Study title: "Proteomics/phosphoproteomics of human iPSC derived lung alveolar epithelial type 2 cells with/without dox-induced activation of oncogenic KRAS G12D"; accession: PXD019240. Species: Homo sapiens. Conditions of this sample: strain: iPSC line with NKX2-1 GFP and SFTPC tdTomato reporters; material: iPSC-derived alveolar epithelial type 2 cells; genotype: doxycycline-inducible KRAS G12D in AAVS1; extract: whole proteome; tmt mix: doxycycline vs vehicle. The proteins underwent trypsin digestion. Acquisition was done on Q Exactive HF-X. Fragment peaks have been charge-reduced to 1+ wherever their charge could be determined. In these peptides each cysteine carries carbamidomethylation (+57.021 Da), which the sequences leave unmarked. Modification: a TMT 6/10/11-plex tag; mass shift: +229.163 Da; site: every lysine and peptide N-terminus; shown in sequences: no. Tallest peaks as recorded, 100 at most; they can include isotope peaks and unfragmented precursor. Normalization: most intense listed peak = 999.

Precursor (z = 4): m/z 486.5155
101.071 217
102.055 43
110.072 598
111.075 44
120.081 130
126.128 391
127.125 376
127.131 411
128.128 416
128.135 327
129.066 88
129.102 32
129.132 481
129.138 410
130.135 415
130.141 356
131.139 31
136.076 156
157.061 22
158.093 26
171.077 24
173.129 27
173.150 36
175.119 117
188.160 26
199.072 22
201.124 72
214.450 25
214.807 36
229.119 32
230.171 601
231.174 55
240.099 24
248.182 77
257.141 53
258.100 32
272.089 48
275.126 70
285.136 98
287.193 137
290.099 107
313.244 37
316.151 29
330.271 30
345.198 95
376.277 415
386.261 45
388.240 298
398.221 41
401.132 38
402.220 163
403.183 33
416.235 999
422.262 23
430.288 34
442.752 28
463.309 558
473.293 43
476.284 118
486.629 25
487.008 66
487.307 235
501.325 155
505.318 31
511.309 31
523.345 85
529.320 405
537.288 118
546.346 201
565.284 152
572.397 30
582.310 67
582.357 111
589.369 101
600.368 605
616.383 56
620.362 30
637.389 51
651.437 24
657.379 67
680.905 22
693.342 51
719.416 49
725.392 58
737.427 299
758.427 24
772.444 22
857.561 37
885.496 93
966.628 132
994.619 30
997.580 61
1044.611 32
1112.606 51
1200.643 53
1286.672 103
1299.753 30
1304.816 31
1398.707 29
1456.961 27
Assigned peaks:
376.277 y1 +K
463.309 y2 +S
600.368 y3 +H
737.427 y4 +H
442.752 y5++ +F
997.580 y6 +L
1112.606 y7 +D
1286.672 y9 +SS
287.193 b1 +G
416.235 b2 +E
529.320 b3 +L
657.379 b4 +Q
582.357 y3-H2O
719.416 y4-H2O
398.221 b2-H2O
511.309 b3-H2O
388.240 a2
501.325 a3
201.124 internal-DL-CO
229.119 internal-DL
257.141 internal-FH-CO
272.089 internal-SSD-H2O
275.126 internal-HH
285.136 internal-FH
290.099 internal-SSD
316.151 internal-SDL
403.183 internal-SSDL
101.071 imm(Q)
102.055 imm(E)
110.072 imm(H)
120.081 imm(F)
230.171 whole tag
126.128 tag reporter
127.125 tag reporter
127.131 tag reporter
128.128 tag reporter
128.135 tag reporter
129.132 tag reporter
129.138 tag reporter
130.135 tag reporter
130.141 tag reporter
131.139 tag reporter
111.075 imm(H) 13C
231.174 whole tag 13C
Peptide: GELQSSDLFHHSK
Match probability: 99%
Formula: C80[13C]8H137N21[15N]2O26 | Precursor error: +0.8 ppm | Matched intensity: 75% | Cleavages seen: 11 of 12 | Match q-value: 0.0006 | Taxon: Homo sapiens | Observed mass: 1942.033 Da | Residues whose order the peaks leave open: none